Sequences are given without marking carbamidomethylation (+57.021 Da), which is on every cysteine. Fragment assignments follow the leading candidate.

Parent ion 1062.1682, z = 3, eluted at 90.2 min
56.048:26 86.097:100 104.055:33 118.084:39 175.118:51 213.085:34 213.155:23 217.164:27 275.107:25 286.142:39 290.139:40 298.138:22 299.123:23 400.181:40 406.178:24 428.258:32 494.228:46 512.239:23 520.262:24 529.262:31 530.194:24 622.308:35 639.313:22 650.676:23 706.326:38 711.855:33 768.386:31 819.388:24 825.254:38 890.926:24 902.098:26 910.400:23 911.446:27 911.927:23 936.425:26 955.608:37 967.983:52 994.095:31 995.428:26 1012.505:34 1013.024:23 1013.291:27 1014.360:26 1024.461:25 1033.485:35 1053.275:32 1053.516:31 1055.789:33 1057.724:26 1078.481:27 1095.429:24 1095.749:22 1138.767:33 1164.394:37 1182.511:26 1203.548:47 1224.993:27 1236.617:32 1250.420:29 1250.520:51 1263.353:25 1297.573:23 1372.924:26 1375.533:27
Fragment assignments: y1 +R at 175.118; y2 +D at 290.139; y4 +MV at 520.262; y6 +DA at 706.326; y7 +I at 819.388; y10 +DSG at 1078.481; y12 +GD at 1250.520; y18^2+ at 910.400; y20^2+ +VE at 1024.461; b6 at 639.313; b12 at 1236.617; b14^2+ +EG at 711.855; b15^2+ +I at 768.386; b18^2+ +GDN at 911.446; b19^2+ +L at 967.983; b26^2+ at 1297.573; internal IGDN at 400.181; imm L/I at 86.097; imm M at 104.055
Call: LFSPGHAEQGLVEGIGDNLGDDSGIDAMVDR
Posterior probability: 90%
Elemental formula: C134H210N38O50S
Precursor mass error: +1.5 ppm
Bond coverage: 15 of 30
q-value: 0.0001
Organism: Haloferax mediterranei
Residues whose order the peaks leave open: L1-H6, A7-L11, G16-N18, G20-D21, D22-G24, M28-V29

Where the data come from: The analysed material came from Haloferax mediterranei ATCC 33500. Sample conditions: strain: R-4 (ATCC 33500); material: membrane fraction (detergent micelles); genotype: wild type; treatment: anaerobic with 50 mM nitrate (denitrifying); time: 6 days anaerobic incubation; medium: 20% salt water with 0.5% yeast extract; extract: Triton X-100 solubilised membrane proteins; method: reversed-phase peptide LC, positive ESI QTOF, Auto MS/MS. The digesting enzyme was trypsin. The experiment used CID for fragmentation.